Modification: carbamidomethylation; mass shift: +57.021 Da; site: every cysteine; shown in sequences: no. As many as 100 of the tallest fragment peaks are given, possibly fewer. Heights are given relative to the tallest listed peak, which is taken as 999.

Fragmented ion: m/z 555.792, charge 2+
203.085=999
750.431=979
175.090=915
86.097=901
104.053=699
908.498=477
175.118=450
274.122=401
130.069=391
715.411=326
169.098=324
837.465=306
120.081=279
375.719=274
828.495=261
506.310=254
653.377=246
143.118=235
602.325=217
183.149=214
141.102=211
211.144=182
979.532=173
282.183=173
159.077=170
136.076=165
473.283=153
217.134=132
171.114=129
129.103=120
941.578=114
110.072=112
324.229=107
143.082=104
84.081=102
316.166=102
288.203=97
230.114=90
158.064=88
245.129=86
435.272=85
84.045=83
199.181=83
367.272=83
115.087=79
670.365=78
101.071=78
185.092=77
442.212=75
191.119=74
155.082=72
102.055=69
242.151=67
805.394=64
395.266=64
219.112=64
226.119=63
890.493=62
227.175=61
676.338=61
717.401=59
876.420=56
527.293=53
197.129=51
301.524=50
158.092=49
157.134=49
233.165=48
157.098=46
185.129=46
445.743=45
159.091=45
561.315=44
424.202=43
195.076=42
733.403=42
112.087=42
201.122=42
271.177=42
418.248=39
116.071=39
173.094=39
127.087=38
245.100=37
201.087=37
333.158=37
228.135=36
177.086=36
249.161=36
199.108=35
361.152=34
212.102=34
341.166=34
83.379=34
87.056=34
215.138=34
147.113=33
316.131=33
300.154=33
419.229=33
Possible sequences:
  MAASPFAFLR (0.99)
Share of listed intensity explained: 61%
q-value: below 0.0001
Source protein: DUF2252 domain-containing protein (OGH68_18800, A0ABY6IHV1)
Position in protein: 97-106
Observed mass: 1109.569 Da
Order not shown by the fragments: none
Fragment annotation: Imm-L/I = 86.097, Imm-M = 104.053, Imm-R-NH3 = 112.087, internal AA-CO = 115.087, Imm-F = 120.081, internal AA = 143.082, internal SP-CO = 157.098, y1-NH3 = 158.092, internal AS = 159.077, a2 = 175.090, y1 = 175.118, internal SP = 185.092, internal FA-CO = 191.119, b2 = 203.085, internal AAS-H2O = 212.102, internal PF-CO = 217.134, internal FA = 219.112, internal AAS = 230.114, internal PF = 245.129, y2-NH3 = 271.177, b3 = 274.122, y2 = 288.203, internal PFA = 316.166, a4 = 333.158, b4 = 361.152, y6++ = 375.719, y3-NH3 = 418.248, y3 = 435.272, y8-H2O++ = 445.743, y4 = 506.310, y5 = 653.377, y6-NH3 = 733.403, y6 = 750.431, y7 = 837.465, y8-H2O = 890.493, y8 = 908.498, y9 = 979.532

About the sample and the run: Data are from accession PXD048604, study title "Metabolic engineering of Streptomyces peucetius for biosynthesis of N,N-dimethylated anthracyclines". The biological source of the sample is Streptomyces peucetius subsp. caesius. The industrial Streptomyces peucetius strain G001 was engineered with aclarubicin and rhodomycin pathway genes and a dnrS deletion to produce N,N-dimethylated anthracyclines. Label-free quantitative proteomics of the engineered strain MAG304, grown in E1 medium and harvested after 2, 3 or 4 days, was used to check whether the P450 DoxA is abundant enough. The digesting enzyme was trypsin. Acquisition details: instrument Q Exactive HF, fragmentation HCD.